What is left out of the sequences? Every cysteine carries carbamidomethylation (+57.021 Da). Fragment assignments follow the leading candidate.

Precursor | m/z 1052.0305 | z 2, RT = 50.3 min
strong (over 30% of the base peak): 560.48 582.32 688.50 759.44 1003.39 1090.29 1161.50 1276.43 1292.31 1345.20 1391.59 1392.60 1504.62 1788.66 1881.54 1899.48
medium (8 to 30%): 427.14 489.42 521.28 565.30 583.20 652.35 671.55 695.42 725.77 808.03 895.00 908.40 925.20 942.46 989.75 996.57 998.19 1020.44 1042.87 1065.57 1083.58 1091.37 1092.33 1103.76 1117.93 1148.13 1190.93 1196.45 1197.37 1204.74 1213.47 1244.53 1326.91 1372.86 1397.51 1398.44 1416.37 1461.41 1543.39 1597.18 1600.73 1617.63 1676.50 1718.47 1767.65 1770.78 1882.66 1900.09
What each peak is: y6 at 560.48, y7 +Q at 688.50, y8 +A at 759.44, y10 +ML at 1003.39, y11 +S at 1090.29, y12 +A at 1161.50, y13 +D at 1276.43, y14 +D at 1391.59, y15 +I at 1504.62, y16 +L at 1617.63, y18 +GN at 1788.66, y18^2+ at 895.00, b9 at 942.46, b15 at 1543.39, y16-NH3 at 1600.73, y18-H2O at 1770.78, b6-NH3 at 582.32, b7-NH3 at 695.42, b9-NH3 at 925.20, b12-H2O at 1213.47, b14-H2O at 1397.51, b14-NH3 at 1398.44, b18-NH3 at 1767.65, prec-H2O^2+ at 1042.87, b6-NH3 13C at 583.20, y11 13C at 1091.37, y14 13C at 1392.60
Possible identities:
#1 QSVGNLIDDASMLAQAGIDGK (0.99)
Modified residues: none
Elemental formula: C87H147N25O33S
Theoretical neutral mass: 2102.0314 Da
Precursor error: +7.2 ppm
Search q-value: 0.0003
Observed mass: 2102.046 Da
Order not shown by the fragments: Q1-V3, G4-N5, M12-L13, A16-K21

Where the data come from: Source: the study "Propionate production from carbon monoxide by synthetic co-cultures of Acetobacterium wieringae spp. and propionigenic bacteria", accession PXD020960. Organisms in this study: Acetobacterium wieringae and Anaerotignum neopropionicum DSM 3847. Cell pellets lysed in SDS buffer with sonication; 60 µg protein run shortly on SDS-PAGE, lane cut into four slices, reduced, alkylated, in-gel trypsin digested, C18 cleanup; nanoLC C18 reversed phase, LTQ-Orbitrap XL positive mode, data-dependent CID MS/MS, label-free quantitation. The sample: strain: Acetobacterium wieringae strain JM + Anaerotignum neopropionicum DSM 3847; material: cell pellet; treatment: carbon monoxide with 20 mM acetate; medium: basal medium with 1 mM formate, 0.1 g/L yeast extract, 20 mM acetate, CO/N2/CO2 (50:30:20) headspace; time: day 4; extract: SDS lysate, in-gel trypsin digest; fraction: gel slice 1. The sample was digested using trypsin. Ions fragmented via CID. Fragment m/z values are accurate only to about 0.5.